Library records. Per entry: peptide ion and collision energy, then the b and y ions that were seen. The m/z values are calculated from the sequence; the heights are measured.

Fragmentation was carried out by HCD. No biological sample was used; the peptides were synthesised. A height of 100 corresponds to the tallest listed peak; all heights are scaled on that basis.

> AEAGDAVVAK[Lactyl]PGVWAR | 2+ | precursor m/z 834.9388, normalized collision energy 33
175.119 [16] "y1"
201.087 [21] "b2"
246.156 [4] "y2"
272.124 [10] "b3"
329.146 [2] "b4"
432.235 [7] "y3"
444.173 [11] "b5"
515.210 [13] "b6"
588.325 [3] "y5"
614.278 [12] "b7"
685.378 [88] "y6"
713.346 [2] "b8"
885.494 [31] "y7"
956.531 [80] "y8"
1055.600 [100] "y9"
1154.668 [33] "y10"
1225.705 [14] "y11"
1340.732 [5] "y12"
1397.754 [7] "y13"
1468.791 [5] "y14"

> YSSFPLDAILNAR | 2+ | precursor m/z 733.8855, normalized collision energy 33
175.119 [39] "y1"
246.156 [4] "y2"
251.103 [14] "b2"
338.135 [5] "b3"
360.199 [6] "y3"
473.283 [4] "y4"
491.788 [13] "y9^2+"
586.367 [7] "y5"
657.404 [22] "y6"
772.431 [21] "y7"
885.515 [13] "y8"
982.568 [100] "y9"
1129.636 [5] "y10"
1216.668 [9] "y11"
1303.700 [3] "y12"

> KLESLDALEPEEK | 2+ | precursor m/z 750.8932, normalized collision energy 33
147.113 [14] "y1"
242.186 [7] "b2"
276.155 [23] "y2"
371.229 [8] "b3"
500.271 [4] "b9^2+"
502.251 [100] "y4"
571.345 [8] "b5"
630.304 [3] "y11^2+"
631.293 [9] "y5"
744.377 [9] "y6"
757.409 [11] "b7"
815.415 [14] "y7"
870.493 [8] "b8"
930.441 [20] "y8"
999.536 [24] "b9"
1043.526 [7] "y9"
1130.558 [21] "y10"
1225.631 [6] "b11"
1259.600 [24] "y11"
1372.684 [15] "y12"

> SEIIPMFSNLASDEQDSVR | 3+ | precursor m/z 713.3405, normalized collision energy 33
175.119 [40] "y1"
217.082 [96] "b2"
330.166 [96] "b3"
361.219 [27] "y3"
443.250 [16] "b4"
476.246 [9] "y4"
604.305 [14] "y5"
733.348 [33] "y6"
848.374 [25] "y7"
848.386 [25] "y15^2+"
935.406 [100] "y8"
1006.444 [75] "y9"
1119.528 [15] "y10"
1320.603 [18] "y12"
1467.671 [18] "y13"

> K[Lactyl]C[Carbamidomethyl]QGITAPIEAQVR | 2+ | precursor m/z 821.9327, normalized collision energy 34
175.119 [19] "y1"
361.154 [7] "b2"
402.246 [6] "y3"
473.283 [17] "y4"
546.234 [13] "b4"
602.326 [9] "y5"
715.410 [13] "y6"
812.462 [73] "y7"
883.500 [35] "y8"
984.547 [100] "y9"
1097.631 [21] "y10"
1154.653 [40] "y11"
1282.711 [38] "y12"

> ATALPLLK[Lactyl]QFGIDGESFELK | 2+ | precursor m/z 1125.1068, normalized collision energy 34
147.113 [68] "y1"
173.092 [29] "b2"
244.129 [100] "b3"
260.197 [33] "y2"
623.340 [68] "y5"
809.404 [92] "y7"
924.431 [59] "y8"
1094.536 [91] "y10"
1241.605 [82] "y11"
1369.663 [37] "y12"
1569.780 [47] "y13"
1893.000 [51] "y16"